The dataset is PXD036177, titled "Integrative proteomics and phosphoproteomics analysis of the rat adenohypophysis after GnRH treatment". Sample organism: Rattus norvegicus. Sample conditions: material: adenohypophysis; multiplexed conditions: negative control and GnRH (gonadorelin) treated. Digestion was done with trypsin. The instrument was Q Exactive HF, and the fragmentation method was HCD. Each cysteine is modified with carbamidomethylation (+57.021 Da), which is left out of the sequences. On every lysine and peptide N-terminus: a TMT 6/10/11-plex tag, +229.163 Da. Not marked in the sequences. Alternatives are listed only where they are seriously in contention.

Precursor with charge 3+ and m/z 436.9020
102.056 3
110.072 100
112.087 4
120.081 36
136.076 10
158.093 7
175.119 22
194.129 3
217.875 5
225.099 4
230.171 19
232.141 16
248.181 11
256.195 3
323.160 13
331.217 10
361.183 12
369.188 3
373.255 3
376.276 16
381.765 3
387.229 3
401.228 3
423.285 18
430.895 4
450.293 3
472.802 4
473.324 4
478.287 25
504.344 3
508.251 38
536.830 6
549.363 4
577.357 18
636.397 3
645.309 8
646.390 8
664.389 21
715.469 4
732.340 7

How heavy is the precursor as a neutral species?
It comes to 1307.684 Da, via (m/z − 1.00728) × 3.

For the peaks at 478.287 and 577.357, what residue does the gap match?
The spacing comes out at 99.070. That corresponds to valine (V), residue mass 99.068.

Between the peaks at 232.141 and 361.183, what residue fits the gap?
The gap is 129.042, which matches glutamate (E), residue mass 129.043.

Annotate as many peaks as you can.
175.119,y1
232.141,y2
361.183,y3
508.251,y4
645.309,y5
323.160,y5^2+
732.340,y6
331.217,b1
478.287,b2
577.357,b3
664.389,b4
401.228,b5^2+
158.093,y1-NH3
450.293,a2
549.363,a3
430.895,prec-H2O^3+
225.099,int(SH)
102.056,E immonium
110.072,H immonium
112.087,R-NH3 immonium
120.081,F immonium
230.171,cleaved tag

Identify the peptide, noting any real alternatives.
TFVSHFEGR - very strong

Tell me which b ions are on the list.
b1, b2, b3, b4 and b5.

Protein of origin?
N-acetylglucosamine-1-phosphodiester alpha-N-acetylglucosaminidase (Nagpa, A0ABK0LSP1), residues 81 to 89; number of other genes with the same peptide: 1.

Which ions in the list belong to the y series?
y1, y2, y3, y4, y5 and y6.